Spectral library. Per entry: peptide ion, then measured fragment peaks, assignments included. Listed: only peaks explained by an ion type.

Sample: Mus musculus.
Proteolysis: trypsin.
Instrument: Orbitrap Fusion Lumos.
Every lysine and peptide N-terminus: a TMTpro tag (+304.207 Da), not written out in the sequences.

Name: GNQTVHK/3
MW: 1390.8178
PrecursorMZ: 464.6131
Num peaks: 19
110.071 96 Imm-H
237.133 4 internal-VH
305.214 70 cleaved tag
344.226 4 y3++
362.235 20 b1
448.283 5 a2
451.319 94 y1
476.278 25 b2
570.367 39 y2-H2O
576.341 9 a3
588.377 100 y2
604.336 34 b3
677.389 12 a4
687.373 19 b4-H2O
687.444 12 y3
705.384 40 b4
776.460 7 a5
786.442 4 b5-H2O
804.454 15 b5
Confidence in the match: very strong

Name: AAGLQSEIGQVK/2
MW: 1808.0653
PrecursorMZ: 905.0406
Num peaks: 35
242.150 5 internal-LQ
299.171 4 internal-GLQ
305.214 38 cleaved tag
348.257 20 a1
376.252 81 b1
447.289 39 b2
451.320 100 y1
504.310 43 b3
550.389 42 y2
589.400 20 a4
617.394 45 b4
661.422 4 y3-NH3
678.448 16 y3
717.457 7 y4-H2O
735.469 85 y4
745.453 49 b5
832.484 18 b6
848.552 29 y5
896.033 6 prec-H2O++
933.534 15 a7
943.516 14 b7-H2O
961.527 77 b7
977.595 11 y6
1046.614 8 y7-H2O
1064.627 31 y7
1074.610 44 b8
1131.633 23 b9
1175.663 7 y8-NH3
1192.683 15 y8
1231.691 6 a10
1259.691 41 b10
1305.767 4 y9
1358.760 22 b11
1362.789 17 y10
1433.829 17 y11
Confidence in the match: very strong

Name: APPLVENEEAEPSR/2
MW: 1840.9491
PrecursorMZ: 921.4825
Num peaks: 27
175.119 11 y1
183.148 5 internal-PL-CO
211.143 6 internal-PL
305.214 26 cleaved tag
308.196 6 internal-PPL
341.192 3 y3-H2O
342.177 10 y3-NH3
348.256 45 a1
359.203 37 y3
373.135 2 internal-ENE
376.251 100 b1
407.265 7 internal-PPLV
470.230 2 y4-H2O
473.304 5 b2
488.244 4 y4
536.308 4 internal-PPLVE
559.284 17 y5
683.440 5 b4
688.326 11 y6
733.859 6 y13++
782.510 3 b5
817.364 3 y7
931.410 16 y8
1060.452 9 y9
1159.519 9 y10
1369.655 6 y12
1466.711 22 y13
Confidence in the match: very strong

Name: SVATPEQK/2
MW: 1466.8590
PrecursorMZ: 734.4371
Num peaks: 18
305.214 42 cleaved tag
355.159 8 internal-PEQ
364.251 8 a1
392.246 62 b1
451.320 40 y1
463.319 15 a2
491.313 33 b2
534.358 8 a3
562.352 70 b3
579.378 30 y2
645.388 10 b4-H2O
663.399 66 b4
708.420 7 y3
805.472 100 y4
889.500 10 b6
906.524 17 y5
977.558 10 y6
1017.549 7 b7
Confidence in the match: very strong